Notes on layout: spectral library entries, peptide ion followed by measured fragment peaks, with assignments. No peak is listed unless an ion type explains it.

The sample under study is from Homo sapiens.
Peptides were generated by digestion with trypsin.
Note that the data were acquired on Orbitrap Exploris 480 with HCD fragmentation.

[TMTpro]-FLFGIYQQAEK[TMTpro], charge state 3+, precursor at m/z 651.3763
<peaks>
120.081 = 183 = Imm-F
136.076 = 1000 = Imm-Y
172.108 = 14 = internal-QA-CO
183.076 = 17 = internal-AE-H2O
200.103 = 21 = internal-QA
201.087 = 18 = internal-AE
257.124 = 38 = internal-QQ
281.680 = 25 = y2-H2O²⁺
292.129 = 149 = internal-YQ
305.214 = 122 = cleaved tag
381.227 = 37 = y4-H2O²⁺
420.188 = 19 = internal-YQQ
424.288 = 81 = a1
445.257 = 29 = y5-H2O²⁺
451.320 = 301 = y1
452.283 = 266 = b1
537.372 = 43 = a2
562.352 = 71 = y2-H2O
565.367 = 342 = b2
580.363 = 253 = y2
633.389 = 14 = y3-H2O
684.440 = 52 = a3
712.435 = 195 = b3
741.463 = 16 = a4
761.447 = 20 = y4-H2O
762.431 = 60 = y4-NH3
769.456 = 832 = b4
779.458 = 75 = y4
854.546 = 151 = a5
882.541 = 353 = b5
890.489 = 40 = y5-NH3
907.515 = 14 = y5
1017.607 = 17 = a6
1045.606 = 48 = b6
</peaks>
Confidence: 99%

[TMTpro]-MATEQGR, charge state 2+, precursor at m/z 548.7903
<peaks>
112.087 = 357 = Imm-R-NH3
158.092 = 586 = y1-NH3
175.119 = 988 = y1
215.114 = 172 = y2-NH3
232.140 = 179 = y2
305.214 = 137 = cleaved tag
342.188 = 114 = y3-H2O
343.173 = 267 = y3-NH3
359.156 = 80 = internal-TEQ
360.199 = 1000 = y3
408.260 = 119 = a1
436.254 = 391 = b1
472.214 = 73 = y4-NH3
489.241 = 146 = y4
507.292 = 407 = b2
573.263 = 110 = y5-NH3
590.288 = 133 = y5
590.329 = 176 = b3-H2O
608.339 = 381 = b3
644.298 = 83 = y6-NH3
661.326 = 257 = y6
709.388 = 132 = a4
719.373 = 63 = b4-H2O
737.383 = 394 = b4
865.439 = 83 = b5
</peaks>
Confidence: 99%

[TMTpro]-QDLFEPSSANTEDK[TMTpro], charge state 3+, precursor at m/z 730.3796
<peaks>
120.081 = 865 = Imm-F
157.097 = 127 = internal-PS-CO
159.076 = 69 = internal-SA
167.082 = 157 = internal-PS-H2O
185.092 = 212 = internal-PS
186.088 = 59 = internal-AN
216.098 = 110 = internal-NT
254.114 = 266 = internal-PSS-H2O
272.124 = 90 = internal-PSS
277.119 = 114 = internal-FE
305.215 = 403 = cleaved tag
433.273 = 234 = b1
451.320 = 887 = y1
457.204 = 65 = internal-PSSAN
548.301 = 913 = b2
566.348 = 603 = y2
633.390 = 110 = a3
661.385 = 1000 = b3
695.391 = 336 = y3
780.458 = 169 = a4
796.438 = 199 = y4
808.453 = 712 = b4
893.453 = 78 = y5-NH3
909.501 = 150 = a5
910.485 = 192 = y5
937.496 = 972 = b5
981.518 = 62 = y6
</peaks>
Confidence: 99%